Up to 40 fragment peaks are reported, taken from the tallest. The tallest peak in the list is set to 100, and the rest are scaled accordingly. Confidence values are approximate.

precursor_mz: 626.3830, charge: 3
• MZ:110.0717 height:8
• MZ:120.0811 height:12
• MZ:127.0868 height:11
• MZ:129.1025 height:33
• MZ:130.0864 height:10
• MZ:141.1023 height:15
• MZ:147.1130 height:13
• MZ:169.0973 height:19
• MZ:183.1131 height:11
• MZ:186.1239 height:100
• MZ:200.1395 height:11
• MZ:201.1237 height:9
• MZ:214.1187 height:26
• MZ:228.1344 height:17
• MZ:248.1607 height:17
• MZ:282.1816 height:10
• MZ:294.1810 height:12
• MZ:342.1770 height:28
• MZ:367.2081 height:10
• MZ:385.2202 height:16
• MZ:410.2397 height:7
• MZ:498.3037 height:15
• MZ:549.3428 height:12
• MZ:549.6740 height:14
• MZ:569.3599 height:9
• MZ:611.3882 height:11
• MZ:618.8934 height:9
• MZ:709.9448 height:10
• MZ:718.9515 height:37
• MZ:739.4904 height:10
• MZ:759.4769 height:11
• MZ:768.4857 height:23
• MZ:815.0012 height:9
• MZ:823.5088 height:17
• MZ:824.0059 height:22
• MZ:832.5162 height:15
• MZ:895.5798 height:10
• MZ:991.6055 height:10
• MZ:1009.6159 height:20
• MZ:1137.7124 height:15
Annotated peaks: 186.12 = a2; 718.95 = y13++; 129.10 = y1-H2O; 342.18 = b3; 214.12 = b2; 768.49 = y14++; 824.01 = y15-NH3++; 1009.62 = y9; 248.16 = y2; 228.13 = internal VQ; 823.51 = y15-H2O++; 385.22 = y3; 1137.71 = y10; 498.30 = y4; 832.52 = y15++; 147.11 = y1; 759.48 = y14-H2O++; 200.14 = internal VQ-CO; 183.11 = internal SL-H2O; 611.39 = y5; 130.09 = y1-NH3; 739.49 = y6; 367.21 = y3-H2O; 895.58 = y8; 709.94 = y13-H2O++; 991.61 = y9-H2O; 569.36 = y10++; 201.12 = internal SL; 618.89 = y11++; 110.07 = immonium H
Putative IDs:
1. NVQVSLVKNGVKILHTK: firm, 99%
PTMs: none | Formula: C84H149N25O23 | Precursor error: +0.7 ppm | Share of listed intensity explained: 82% | Source protein: Complement C1q and tumor necrosis factor-related protein 9A (C1QTNF9, P0C862) | Location: 261-277 | Order not shown by the fragments: N1-V2, S5-L6, G10-V11

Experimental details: Sample from Homo sapiens. Digestion of the proteins employed trypsin. Fragmentation was done with HCD.